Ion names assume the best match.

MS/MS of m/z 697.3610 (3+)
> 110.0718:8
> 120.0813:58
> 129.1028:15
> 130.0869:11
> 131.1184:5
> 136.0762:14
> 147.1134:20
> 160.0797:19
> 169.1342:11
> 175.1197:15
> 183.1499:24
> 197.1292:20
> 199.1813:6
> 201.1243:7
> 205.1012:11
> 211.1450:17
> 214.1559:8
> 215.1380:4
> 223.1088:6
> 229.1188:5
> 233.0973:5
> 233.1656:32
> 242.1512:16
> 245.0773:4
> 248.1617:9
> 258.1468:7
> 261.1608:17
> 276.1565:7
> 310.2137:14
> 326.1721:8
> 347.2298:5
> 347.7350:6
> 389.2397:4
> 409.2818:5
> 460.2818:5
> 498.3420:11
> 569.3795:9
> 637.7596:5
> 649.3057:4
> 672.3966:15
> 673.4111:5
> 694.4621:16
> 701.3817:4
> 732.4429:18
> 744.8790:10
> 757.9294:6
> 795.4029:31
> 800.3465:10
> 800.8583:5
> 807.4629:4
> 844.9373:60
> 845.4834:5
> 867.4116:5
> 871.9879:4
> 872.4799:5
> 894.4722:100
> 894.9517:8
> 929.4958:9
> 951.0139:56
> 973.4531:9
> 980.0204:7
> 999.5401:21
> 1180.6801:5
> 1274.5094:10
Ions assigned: y1 +K = 147.11, y2 +E = 276.16, y3 +L = 389.24, y4 +A = 460.28, y12^2 = 701.38, y13^2 +L = 757.93, y14^2 +V = 807.46, y15^2 +E = 871.99, y16^2 +D = 929.50, y17^2 +T = 980.02, b2 +MT = 233.10, y1-18 = 129.10, y1-17 = 130.09, y2-18 = 258.15, a2 = 205.10
Putative IDs:
1. MTDEVLDTIREDLVALEK [90%]
Modifications: none
Theoretical neutral mass: 2089.0613 Da
Precursor mass error: -0.1 ppm
Matched intensity: 14%
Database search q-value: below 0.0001
Order taken from the database: D7-V14

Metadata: Enzyme: trypsin. The spectra were recorded with HCD fragmentation.